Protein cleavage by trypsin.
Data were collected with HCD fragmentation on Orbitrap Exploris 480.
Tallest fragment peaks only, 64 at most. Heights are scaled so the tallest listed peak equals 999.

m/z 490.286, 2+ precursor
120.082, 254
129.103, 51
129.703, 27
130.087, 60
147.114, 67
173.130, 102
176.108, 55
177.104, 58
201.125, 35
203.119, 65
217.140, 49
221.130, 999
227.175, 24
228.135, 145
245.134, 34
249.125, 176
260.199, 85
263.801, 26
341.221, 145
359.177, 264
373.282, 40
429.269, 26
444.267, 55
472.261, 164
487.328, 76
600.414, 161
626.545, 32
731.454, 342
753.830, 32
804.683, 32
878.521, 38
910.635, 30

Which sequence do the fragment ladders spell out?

The 2+ precursor at m/z 490.286 corresponds to a neutral mass of 978.557 Da.

The y ladder begins at 19.018 (water plus a proton) and is read from the C-terminus:
y1 147.114: +128.096 = K
y2 260.199: +113.085 = L/I
y3 373.282: +113.083 = L/I
y4 487.328: +114.046 = N
y5 600.414: +113.086 = L/I
y6 731.454: +131.040 = M
y7 878.521: +147.067 = F
Step from the last y ion to MH+: 101.04 = T

Match: TFMLNLIK, calculated mass 978.557 Da. Note that the steps do not separate L from I.

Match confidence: very strong, 99%
Assignments:
F immonium	120.08
y1-H2O	129.10
y1-NH3	130.09
y1	147.11
int(ML-CO)	217.14
a2	221.13
int(LI)	227.18
int(LN)	228.14
int(ML)	245.13
b2	249.13
y2	260.20
int(LNL)	341.22
int(MLN)	359.18
y3	373.28
int(MLNL)	472.26
y4	487.33
y5	600.41
y6	731.45
y7	878.52